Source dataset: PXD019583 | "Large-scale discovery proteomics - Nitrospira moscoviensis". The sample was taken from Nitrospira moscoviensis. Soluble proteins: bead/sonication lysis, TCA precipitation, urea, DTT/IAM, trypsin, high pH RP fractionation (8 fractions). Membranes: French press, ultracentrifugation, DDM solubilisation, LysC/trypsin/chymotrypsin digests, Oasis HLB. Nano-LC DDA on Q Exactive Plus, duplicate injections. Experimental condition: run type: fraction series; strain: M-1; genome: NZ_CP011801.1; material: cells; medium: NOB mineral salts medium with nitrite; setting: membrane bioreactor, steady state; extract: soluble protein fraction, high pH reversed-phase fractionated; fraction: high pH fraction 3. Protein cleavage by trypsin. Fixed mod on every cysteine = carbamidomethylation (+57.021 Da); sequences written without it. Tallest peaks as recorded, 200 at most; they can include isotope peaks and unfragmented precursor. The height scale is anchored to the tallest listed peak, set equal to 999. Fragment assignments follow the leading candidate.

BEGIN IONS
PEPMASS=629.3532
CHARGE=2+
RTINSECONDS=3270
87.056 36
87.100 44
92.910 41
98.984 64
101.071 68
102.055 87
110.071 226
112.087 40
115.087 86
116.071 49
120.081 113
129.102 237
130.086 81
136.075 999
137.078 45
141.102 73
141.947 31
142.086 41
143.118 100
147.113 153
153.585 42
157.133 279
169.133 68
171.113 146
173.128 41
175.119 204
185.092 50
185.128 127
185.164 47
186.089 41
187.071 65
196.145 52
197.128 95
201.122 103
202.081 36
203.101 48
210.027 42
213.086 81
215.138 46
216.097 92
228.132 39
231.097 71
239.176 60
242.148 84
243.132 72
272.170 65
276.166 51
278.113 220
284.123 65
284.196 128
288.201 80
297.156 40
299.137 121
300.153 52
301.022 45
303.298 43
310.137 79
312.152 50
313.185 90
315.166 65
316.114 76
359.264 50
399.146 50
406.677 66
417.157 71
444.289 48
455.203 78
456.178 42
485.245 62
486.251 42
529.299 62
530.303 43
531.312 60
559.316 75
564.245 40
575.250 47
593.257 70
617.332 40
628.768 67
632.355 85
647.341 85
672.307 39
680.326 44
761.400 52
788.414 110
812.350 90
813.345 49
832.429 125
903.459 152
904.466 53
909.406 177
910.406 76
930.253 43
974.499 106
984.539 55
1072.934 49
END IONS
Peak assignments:
- 102.055: Imm-E
- 129.102: y(1)-H2O
- 130.086: y(1)-NH3
- 143.118: a(2)
- 147.113: y(1)
- 171.113: b(2)
- 284.196: b(3)
- 359.264: y(3)
- 531.312: y(5)
- 632.355: y(6)
- 761.400: y(7)
- 832.429: y(8)
- 974.499: y(10)
Best candidate: LGLAAAETGDLVK
Probability correct: 0.90
Other possibilities: none found
Molecular formula: C55H96N14O19 | Calculated mass: 1256.6976 Da | Precursor mass error: -4.6 ppm | Taxon: Nitrospira moscoviensis | Precursor neutral mass: 1256.692 Da | Residues the ladder does not order: L1-G2, G9-D10, L11-V12